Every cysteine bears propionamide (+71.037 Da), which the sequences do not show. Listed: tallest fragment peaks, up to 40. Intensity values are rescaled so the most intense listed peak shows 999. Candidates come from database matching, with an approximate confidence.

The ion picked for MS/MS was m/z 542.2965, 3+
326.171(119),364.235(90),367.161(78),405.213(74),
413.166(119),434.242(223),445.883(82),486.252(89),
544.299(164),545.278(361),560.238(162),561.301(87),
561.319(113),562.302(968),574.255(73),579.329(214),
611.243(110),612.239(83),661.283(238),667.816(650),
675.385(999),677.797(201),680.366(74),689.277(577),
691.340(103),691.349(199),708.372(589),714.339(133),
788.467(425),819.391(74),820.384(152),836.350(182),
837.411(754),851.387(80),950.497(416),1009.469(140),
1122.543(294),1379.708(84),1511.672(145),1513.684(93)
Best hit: LIHSQEELIQCLK - high
PTMs: only the fixed ones
Elemental formula: C71H121N19O22S
Precursor mass error: +1.4 ppm
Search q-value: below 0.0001
Protein: Kinesin-like protein KIF21B (KIF21B, O75037)
Location: 193-205
Organism: Homo sapiens
Order not shown by the fragments: L1-H3, S4-Q5, C11-K13
Labelled peaks:
326.171(119) [?],364.235(90) [b(3)],367.161(78) [?],405.213(74) [?],
413.166(119) [?],434.242(223) [y(3)],445.883(82) [?],486.252(89) [?],
544.299(164) [?],545.278(361) [y(4)-NH3],560.238(162) [?],561.301(87) [?],
561.319(113) [b(5)-H2O],562.302(968) [y(4)],574.255(73) [?],579.329(214) [b(5)],
611.243(110) [?],612.239(83) [?],661.283(238) [?],667.816(650) [?],
675.385(999) [y(5)],677.797(201) [?],680.366(74) [?],689.277(577) [?],
691.340(103) [b(6)-NH3],691.349(199) [?],708.372(589) [b(6)],714.339(133) [?],
788.467(425) [y(6)],819.391(74) [b(7)-H2O],820.384(152) [b(7)-NH3],836.350(182) [?],
837.411(754) [b(7)],851.387(80) [?],950.497(416) [b(8)],1009.469(140) [?],
1122.543(294) [?],1379.708(84) [?],1511.672(145) [?],1513.684(93) [?]

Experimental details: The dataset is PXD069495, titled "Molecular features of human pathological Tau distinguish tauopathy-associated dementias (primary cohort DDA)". The sample derives from Homo sapiens. Sample conditions: material: cerebral cortex; clinical group: chronic traumatic encephalopathy; extract: sarkosyl-insoluble fraction. Digestion enzyme: trypsin. Mass spectrometer: timsTOF Pro.